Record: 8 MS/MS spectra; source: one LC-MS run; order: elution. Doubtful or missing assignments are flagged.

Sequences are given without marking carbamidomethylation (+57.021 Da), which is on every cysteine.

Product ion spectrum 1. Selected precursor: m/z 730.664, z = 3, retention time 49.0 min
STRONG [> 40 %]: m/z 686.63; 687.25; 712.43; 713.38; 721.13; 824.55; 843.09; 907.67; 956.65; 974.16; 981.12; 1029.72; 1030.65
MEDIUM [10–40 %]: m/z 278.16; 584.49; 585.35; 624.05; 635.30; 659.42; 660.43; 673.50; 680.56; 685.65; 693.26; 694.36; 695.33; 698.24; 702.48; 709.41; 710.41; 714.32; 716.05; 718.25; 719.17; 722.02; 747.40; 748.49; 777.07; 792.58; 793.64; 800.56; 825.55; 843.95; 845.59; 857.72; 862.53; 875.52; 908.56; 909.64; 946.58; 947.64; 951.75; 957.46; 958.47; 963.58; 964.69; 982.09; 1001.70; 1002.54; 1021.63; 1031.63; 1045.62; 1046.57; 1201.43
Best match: MPFETDYSDDLKSPVADMK selected as M+1 (prob. 99%)
Modified residues: none
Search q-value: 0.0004
From protein: Cytosol aminopeptidase domain-containing protein (CHLRE_01g007700v5, A0A2K3E592)
Organism: Chlamydomonas reinhardtii
Neutral mass: 2188.970 Da (M+1 peak)
Fragment ions: 278.16 y2, 660.43 y6, 747.40 y7, 875.52 y8, 792.58 y14++, 843.09 y15++, 907.67 y16++, 981.12 y17++, 1029.72 y18++, 721.13 b6, 1201.43 b10, 956.65 b17++, 947.64 b17-H2O++, 693.26 a6

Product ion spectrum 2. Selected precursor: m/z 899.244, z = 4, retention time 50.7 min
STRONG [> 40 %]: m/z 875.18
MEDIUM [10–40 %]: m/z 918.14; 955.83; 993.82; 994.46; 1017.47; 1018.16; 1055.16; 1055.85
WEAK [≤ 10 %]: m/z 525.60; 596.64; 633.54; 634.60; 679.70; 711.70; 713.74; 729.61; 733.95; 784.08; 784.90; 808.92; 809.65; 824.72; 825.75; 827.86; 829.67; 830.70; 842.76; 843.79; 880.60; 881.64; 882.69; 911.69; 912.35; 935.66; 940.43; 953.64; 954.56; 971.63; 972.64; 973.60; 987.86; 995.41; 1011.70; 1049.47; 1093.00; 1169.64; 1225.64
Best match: AASSILADLEPTPQYRPEPVPVPSVRPVAPVGGPK selected as M+2 (prob. 80%)
Neutral mass: 3592.947 Da (M+2 peak)
Fragment ions: 1018.16 y20++, 808.92 y23+++, 993.82 y28+++, 1017.47 y29+++, 1055.16 y30+++, 729.61 b8, 842.76 b9, 971.63 b10, 824.72 b9-H2O, 953.64 b10-H2O, 825.75 b9-H2O M+1, 843.79 b9 M+1, 954.56 b10-H2O M+1, 972.64 b10 M+1

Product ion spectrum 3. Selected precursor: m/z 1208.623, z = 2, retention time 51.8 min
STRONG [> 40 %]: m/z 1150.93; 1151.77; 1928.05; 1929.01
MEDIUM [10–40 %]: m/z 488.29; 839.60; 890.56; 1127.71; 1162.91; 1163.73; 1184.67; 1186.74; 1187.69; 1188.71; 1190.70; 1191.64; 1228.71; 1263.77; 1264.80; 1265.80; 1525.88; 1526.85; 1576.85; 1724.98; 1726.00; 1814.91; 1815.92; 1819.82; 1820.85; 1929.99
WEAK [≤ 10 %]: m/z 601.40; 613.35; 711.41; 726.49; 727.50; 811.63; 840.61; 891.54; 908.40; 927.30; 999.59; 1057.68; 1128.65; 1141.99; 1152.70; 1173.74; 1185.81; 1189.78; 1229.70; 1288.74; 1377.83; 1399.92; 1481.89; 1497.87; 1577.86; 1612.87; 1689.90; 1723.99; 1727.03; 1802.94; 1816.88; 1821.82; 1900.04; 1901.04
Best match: LRDVELLCQTPTVCELPIMK selected as M+1 (prob. 99%)
Modified residues: only the fixed ones
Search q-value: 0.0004
From protein: Microtubule-associated protein EB1 (CHLRE_17g741200v5, Q84TR5)
Organism: Chlamydomonas reinhardtii
Neutral mass: 2415.231 Da (M+1 peak)
Fragment ions: 488.29 y4, 601.40 y5, 890.56 y7, 1187.69 y10, 1288.74 y11, 1576.85 y13, 1689.90 y14, 1802.94 y15, 613.35 b5, 726.49 b6, 839.60 b7, 999.59 b8, 1127.71 b9, 1228.71 b10, 1525.88 b13, 1814.91 b15, 1928.05 b16, 811.63 a7, 1497.87 a13, 1900.04 a16, 840.61 b7 M+1, 891.54 y7 M+1, 1128.65 b9 M+1, 1188.71 y10 M+1, 1229.70 b10 M+1, 1526.85 b13 M+1, 1577.86 y13 M+1, 1815.92 b15 M+1, 1929.01 b16 M+1

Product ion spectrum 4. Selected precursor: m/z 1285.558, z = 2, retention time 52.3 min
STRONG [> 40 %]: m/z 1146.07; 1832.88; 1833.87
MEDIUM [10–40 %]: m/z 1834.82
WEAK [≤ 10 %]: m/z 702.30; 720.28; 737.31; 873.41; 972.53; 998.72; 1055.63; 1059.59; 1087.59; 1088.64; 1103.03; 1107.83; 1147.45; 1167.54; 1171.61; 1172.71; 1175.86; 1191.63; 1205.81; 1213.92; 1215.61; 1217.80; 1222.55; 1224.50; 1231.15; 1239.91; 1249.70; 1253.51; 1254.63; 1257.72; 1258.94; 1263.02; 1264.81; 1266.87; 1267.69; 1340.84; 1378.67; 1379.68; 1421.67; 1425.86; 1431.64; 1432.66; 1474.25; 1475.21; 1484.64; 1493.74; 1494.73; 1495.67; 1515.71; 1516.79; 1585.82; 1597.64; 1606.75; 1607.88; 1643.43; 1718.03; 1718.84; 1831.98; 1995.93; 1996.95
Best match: WSDNAYPEIDYQDVSYYSEPK selected as M+1 (prob. 90%)
Modified residues: none
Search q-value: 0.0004
From protein: Iron-sulfur cluster assembly protein (CHLRE_15g643600v5, A0A2K3CWZ1)
Organism: Chlamydomonas reinhardtii
Neutral mass: 2569.101 Da (M+1 peak)
Fragment ions: 873.41 y7, 972.53 y8, 1087.59 y9, 1215.61 y10, 1378.67 y11, 1493.74 y12, 1606.75 y13, 1832.88 y15, 1995.93 y16, 737.31 b6, 1191.63 b10, 1597.64 b13, 720.28 b6-NH3, 1059.59 b9-NH3, 1088.64 y9 M+1, 1379.68 y11 M+1, 1494.73 y12 M+1, 1607.88 y13 M+1, 1833.87 y15 M+1, 1996.95 y16 M+1

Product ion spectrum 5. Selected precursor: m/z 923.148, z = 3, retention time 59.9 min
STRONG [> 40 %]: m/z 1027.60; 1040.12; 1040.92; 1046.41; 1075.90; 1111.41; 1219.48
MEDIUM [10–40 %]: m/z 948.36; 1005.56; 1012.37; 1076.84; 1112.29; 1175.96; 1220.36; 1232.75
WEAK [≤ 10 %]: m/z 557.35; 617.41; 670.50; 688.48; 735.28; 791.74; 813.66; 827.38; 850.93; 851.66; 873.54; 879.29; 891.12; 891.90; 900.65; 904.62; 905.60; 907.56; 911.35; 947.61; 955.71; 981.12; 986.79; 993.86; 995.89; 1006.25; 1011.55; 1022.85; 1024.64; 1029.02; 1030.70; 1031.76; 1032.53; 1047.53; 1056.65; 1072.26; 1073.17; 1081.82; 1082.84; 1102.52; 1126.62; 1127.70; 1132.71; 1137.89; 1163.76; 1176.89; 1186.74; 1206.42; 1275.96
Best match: TDISEAAGQLQALLTQPSHCLPFLR selected as M+1 (prob. 98%)
Modified residues: only the fixed ones
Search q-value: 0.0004
From protein: Uncharacterized protein (CHLRE_06g289950v5, A0A2K3DQ74)
Organism: Chlamydomonas reinhardtii
Neutral mass: 2766.422 Da (M+1 peak)
Fragment ions: 1126.62 y9, 891.12 y15++, 947.61 y16++, 1040.12 y18++, 1075.90 y19++, 1111.41 y20++, 1175.96 y21++, 1219.48 y22++, 617.41 b6, 873.54 b9, 1012.37 y8-NH3

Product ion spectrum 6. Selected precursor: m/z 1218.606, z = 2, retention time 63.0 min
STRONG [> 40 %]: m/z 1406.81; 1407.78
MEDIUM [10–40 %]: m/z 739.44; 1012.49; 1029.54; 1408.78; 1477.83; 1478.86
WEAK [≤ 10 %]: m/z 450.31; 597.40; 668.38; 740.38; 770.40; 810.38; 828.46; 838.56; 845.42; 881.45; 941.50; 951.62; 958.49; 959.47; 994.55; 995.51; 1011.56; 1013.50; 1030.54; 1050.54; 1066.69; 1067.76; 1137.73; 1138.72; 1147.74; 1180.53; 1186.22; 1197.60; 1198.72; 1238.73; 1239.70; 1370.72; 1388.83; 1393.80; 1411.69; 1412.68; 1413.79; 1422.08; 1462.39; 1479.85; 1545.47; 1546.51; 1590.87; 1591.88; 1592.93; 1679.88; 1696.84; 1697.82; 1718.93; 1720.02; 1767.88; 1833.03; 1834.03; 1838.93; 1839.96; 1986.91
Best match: MQDDLNQLAPATADLVAAFFQR selected as M+1 (prob. 99%)
Modified residues: none
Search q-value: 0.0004
From protein: Mitochondrial ribonuclease P catalytic subunit (CHLRE_13g563850v5, A0A2K3CZ39)
Organism: Chlamydomonas reinhardtii
Neutral mass: 2435.197 Da (M+1 peak)
Fragment ions: 450.31 y3, 597.40 y4, 668.38 y5, 739.44 y6, 838.56 y7, 951.62 y8, 1066.69 y9, 1137.73 y10, 1238.73 y11, 1406.81 y13, 1477.83 y14, 1590.87 y15, 1718.93 y16, 1833.03 y17, 845.42 b7, 958.49 b8, 1029.54 b9, 1197.60 b11, 1696.84 b16, 1767.88 b17, 1838.93 b18, 1388.83 y13-H2O, 828.46 b7-NH3, 941.50 b8-NH3, 1011.56 b9-H2O, 1012.49 b9-NH3, 1180.53 b11-NH3, 1679.88 b16-NH3, 740.38 y6 M+1, 959.47 b8 M+1, 1013.50 b9-NH3 M+1, 1030.54 b9 M+1, 1067.76 y9 M+1, 1138.72 y10 M+1, 1198.72 b11 M+1, 1239.70 y11 M+1, 1407.78 y13 M+1, 1478.86 y14 M+1, 1591.88 y15 M+1, 1697.82 b16 M+1, 1720.02 y16 M+1, 1834.03 y17 M+1, 1839.96 b18 M+1

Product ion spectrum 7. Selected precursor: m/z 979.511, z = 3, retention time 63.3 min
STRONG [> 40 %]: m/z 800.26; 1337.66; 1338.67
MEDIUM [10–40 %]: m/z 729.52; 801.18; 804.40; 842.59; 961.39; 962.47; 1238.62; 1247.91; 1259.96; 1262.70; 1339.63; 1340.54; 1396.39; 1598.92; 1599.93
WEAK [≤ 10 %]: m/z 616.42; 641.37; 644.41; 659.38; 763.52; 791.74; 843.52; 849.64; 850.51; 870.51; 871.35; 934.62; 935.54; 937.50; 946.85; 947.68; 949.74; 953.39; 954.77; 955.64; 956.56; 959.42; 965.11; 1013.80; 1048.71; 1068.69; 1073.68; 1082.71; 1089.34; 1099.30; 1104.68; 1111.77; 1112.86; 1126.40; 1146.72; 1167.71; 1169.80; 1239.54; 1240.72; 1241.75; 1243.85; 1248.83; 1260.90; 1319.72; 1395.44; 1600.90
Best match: LVEIGCTSCFAVPGDFN[+0.9840]LLLLDQLLK (prob. 70%)
Neutral mass: 2935.511 Da
Fragment ions: 616.42 y5, 729.52 y6, 842.59 y7, 955.64 y8, 1068.69 y9, 1599.93 y14, 800.26 y14++, 1082.71 y19++, 1167.71 b10, 1238.62 b11, 1337.66 b12, 1104.68 b20++, 1319.72 b12-H2O, 644.41 a6, 1239.54 b11 M+1, 1338.67 b12 M+1, 1600.90 y14 M+1

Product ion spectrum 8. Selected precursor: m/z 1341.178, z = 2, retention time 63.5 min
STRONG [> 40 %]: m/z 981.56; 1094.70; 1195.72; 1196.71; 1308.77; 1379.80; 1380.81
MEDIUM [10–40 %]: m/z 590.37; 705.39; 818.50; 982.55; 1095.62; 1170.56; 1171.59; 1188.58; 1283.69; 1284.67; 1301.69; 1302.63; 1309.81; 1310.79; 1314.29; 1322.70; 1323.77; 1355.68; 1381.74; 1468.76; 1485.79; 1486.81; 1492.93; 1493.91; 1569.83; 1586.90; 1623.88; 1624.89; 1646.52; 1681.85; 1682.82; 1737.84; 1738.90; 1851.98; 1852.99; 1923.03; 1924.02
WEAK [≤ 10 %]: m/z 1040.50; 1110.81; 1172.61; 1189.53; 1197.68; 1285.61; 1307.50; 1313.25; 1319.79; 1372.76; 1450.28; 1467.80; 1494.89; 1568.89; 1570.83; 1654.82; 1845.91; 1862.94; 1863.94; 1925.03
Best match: EAITEDVANNMIALTLYLDSLDQK selected as M+1 (prob. 99%)
Modified residues: none
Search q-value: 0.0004
From protein: ATP-dependent Clp protease proteolytic subunit (CHLRE_16g682900v5, A8IS47)
Organism: Chlamydomonas reinhardtii
Neutral mass: 2680.341 Da (M+1 peak)
Fragment ions: 590.37 y5, 705.39 y6, 818.50 y7, 981.56 y8, 1094.70 y9, 1195.72 y10, 1308.77 y11, 1379.80 y12, 1492.93 y13, 1623.88 y14, 1737.84 y15, 1851.98 y16, 1923.03 y17, 1188.58 b11, 1301.69 b12, 1372.76 b13, 1485.79 b14, 1586.90 b15, 1862.94 b17, 1040.50 b10-NH3, 1170.56 b11-H2O, 1283.69 b12-H2O, 1284.67 b12-NH3, 1355.68 b13-NH3, 1467.80 b14-H2O, 1468.76 b14-NH3, 1568.89 b15-H2O, 1569.83 b15-NH3, 1681.85 b16-H2O, 1682.82 b16-NH3, 1845.91 b17-NH3, 982.55 y8 M+1, 1095.62 y9 M+1, 1189.53 b11 M+1, 1196.71 y10 M+1, 1285.61 b12-NH3 M+1, 1302.63 b12 M+1, 1309.81 y11 M+1, 1380.81 y12 M+1, 1486.81 b14 M+1, 1493.91 y13 M+1, 1570.83 b15-NH3 M+1, 1624.89 y14 M+1, 1738.90 y15 M+1, 1852.99 y16 M+1, 1863.94 b17 M+1, 1924.02 y17 M+1

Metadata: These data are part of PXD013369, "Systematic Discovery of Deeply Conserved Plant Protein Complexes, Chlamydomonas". The analysed material came from Chlamydomonas reinhardtii. Experimental condition: run type: fraction series; material: whole cells; fraction: 50. The digesting enzyme was trypsin. Method used for fragmentation: CID. Fragment masses are of low resolution, good to about 0.5 m/z.